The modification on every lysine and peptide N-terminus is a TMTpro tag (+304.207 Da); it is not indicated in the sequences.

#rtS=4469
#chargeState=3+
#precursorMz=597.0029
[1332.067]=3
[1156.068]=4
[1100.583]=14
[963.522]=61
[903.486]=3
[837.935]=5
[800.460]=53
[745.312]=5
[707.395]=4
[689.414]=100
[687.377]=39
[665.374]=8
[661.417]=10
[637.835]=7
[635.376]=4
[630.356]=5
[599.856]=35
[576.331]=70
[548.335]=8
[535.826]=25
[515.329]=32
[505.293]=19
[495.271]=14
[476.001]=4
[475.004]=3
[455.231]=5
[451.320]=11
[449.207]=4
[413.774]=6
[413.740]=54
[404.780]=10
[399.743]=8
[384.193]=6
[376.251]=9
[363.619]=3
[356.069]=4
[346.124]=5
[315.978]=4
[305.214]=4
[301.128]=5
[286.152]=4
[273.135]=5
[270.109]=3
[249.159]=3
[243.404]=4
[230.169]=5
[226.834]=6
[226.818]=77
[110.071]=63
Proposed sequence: AEAIHYIGDLVQR (prob. 99%)
PTMs: only the fixed ones | Molecular formula: C74[13C]7H130N20[15N]2O23 | Theoretical neutral mass: 1787.9855 Da | Explained intensity: 68% | Bonds covered: 9 of 12 | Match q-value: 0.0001 | Neutral mass: 1787.987 Da | Order taken from the database: L10-R13
Ions assigned:
| m/z | ion |
|---|---|
| 689.414 | b4 |
| 576.331 | b3 |
| 110.071 | immonium H |
| 963.522 | y8 |
| 413.740 | b5^2 |
| 800.460 | y7 |
| 687.377 | y6 |
| 515.329 | y4 |
| 505.293 | b2 |
| 1100.583 | y9 |
| 495.271 | b6^2 |
| 661.417 | a4 |
| 376.251 | b1 |
| 548.335 | a3 |
| 637.835 | b9^2 |
| 273.135 | internal HY-CO |
| 630.356 | y5 |
| 301.128 | internal HY |
| 286.152 | y2-NH3 |
| 305.214 | whole tag |

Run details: Cleaved with trypsin. Mass spectrometer: Orbitrap Fusion Lumos.